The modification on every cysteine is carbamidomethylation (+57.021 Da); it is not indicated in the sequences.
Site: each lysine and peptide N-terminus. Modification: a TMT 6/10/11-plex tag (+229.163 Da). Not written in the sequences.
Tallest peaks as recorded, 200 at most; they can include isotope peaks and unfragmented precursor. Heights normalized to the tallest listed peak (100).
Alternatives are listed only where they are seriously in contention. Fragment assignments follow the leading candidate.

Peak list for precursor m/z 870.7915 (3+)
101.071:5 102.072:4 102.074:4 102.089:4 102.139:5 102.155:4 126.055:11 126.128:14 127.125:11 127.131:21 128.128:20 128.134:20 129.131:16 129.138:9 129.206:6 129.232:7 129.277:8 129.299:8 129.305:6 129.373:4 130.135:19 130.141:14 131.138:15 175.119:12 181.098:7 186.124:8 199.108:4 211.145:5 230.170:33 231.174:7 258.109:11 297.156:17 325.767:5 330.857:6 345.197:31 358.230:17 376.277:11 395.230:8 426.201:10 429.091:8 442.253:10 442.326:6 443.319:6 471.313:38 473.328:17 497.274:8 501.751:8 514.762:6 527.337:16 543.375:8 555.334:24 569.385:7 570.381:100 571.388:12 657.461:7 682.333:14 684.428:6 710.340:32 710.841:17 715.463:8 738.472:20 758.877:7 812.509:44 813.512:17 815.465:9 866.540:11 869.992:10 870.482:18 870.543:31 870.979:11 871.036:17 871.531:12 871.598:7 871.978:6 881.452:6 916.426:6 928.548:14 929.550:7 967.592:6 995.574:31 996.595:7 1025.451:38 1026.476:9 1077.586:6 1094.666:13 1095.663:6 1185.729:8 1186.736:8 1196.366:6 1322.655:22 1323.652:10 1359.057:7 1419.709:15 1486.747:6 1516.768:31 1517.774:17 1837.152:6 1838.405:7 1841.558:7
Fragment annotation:
ion	m/z
y1	175.119
y5	682.333
y8	1025.451
y12^2	710.340
b2	358.230
b3	471.313
b4	570.381
b6	738.472
b8	995.574
a3	443.319
internal-PAQ	297.156
internal-PPTV	395.230
internal-PAQE	426.201
immonium Q	101.071
cleaved tag	230.170
reporter ion	126.128
reporter ion	127.125
reporter ion	127.131
reporter ion	128.128
reporter ion	128.134
reporter ion	129.131
reporter ion	129.138
reporter ion	130.135
reporter ion	130.141
reporter ion	131.138
cleaved tag M+1	231.174
b4 M+1	571.388
y12^2 M+1	710.841
Best candidate: GAIVPAQEVPPPTVPMDYSWAR
Match confidence: 0.99
Chemical formula: C117[13C]4H185N28[15N]O33S
Theoretical neutral mass: 2609.3515 Da
Protein match: ATP-citrate synthase (Acly, P16638)
Residues: 807-828
Organism: Rattus norvegicus
Observed mass: 2609.353 Da

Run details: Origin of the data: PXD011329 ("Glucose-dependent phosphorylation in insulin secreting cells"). The sample analysed here came from Rattus norvegicus. Conditions of this sample: strain: INS-1E; material: cell lysate; medium: Krebs-Ringer bicarbonate HEPES buffer; multiplexed conditions: high glucose 16.7 mM and low glucose 2.5 mM at 5, 30 and 60 min. Protease used: trypsin. Spectra from LTQ Orbitrap Elite.